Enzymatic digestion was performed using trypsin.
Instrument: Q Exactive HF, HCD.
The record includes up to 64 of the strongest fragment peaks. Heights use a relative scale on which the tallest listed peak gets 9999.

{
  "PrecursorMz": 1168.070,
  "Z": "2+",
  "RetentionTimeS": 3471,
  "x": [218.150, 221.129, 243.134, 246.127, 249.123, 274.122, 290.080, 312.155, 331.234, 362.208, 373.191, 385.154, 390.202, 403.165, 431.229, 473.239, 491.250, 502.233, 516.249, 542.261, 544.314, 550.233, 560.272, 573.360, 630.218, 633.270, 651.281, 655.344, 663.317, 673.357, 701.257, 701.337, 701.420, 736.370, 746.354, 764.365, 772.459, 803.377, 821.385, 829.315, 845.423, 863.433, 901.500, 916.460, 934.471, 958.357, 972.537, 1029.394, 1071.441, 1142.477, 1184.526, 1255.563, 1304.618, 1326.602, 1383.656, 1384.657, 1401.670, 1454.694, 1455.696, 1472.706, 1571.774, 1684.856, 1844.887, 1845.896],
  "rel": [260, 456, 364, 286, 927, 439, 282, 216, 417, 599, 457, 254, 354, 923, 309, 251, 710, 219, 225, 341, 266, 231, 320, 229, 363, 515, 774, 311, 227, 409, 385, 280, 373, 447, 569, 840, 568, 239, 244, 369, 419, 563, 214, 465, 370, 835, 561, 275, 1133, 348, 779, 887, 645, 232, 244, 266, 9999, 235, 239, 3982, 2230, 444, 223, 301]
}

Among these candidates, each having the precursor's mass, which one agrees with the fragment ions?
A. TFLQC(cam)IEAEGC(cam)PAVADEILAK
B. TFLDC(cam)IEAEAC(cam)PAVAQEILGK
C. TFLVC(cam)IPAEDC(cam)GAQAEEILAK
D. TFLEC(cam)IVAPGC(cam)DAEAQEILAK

D

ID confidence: 0.99
Fragment ions: y2 = 218.150; y3 = 331.234; y5 = 573.360; y6 = 701.420; y7 = 772.459; y8 = 901.500; y9 = 972.537; y12 = 1304.618; y13 = 1401.670; y13 2+ = 701.337; y14 = 1472.706; y15 = 1571.774; y16 = 1684.856; y17 = 1844.887; b2 = 249.123; b3 = 362.208; b4 = 491.250; b5 = 651.281; b6 = 764.365; b7 = 863.433; b8 = 934.471; y13-H2O = 1383.656; y14-H2O = 1454.694; b4-H2O = 473.239; b5-H2O = 633.270; b6-H2O = 746.354; b7-H2O = 845.423; b8-H2O = 916.460; a2 = 221.129; a6 = 736.370; internal LE = 243.134; internal C(cam)I-CO = 246.127; internal C(cam)I = 274.122; internal EC(cam) = 290.080; internal C(cam)IV = 373.191; internal LEC(cam)-H2O = 385.154; internal FLE = 390.202; internal LEC(cam) = 403.165; internal EC(cam)IV = 502.233; internal LEC(cam)I = 516.249; internal FLEC(cam) = 550.233; internal PGC(cam)DAE = 630.218; y13-H2O 13C = 1384.657; y14-H2O 13C = 1455.696; y17 13C = 1845.896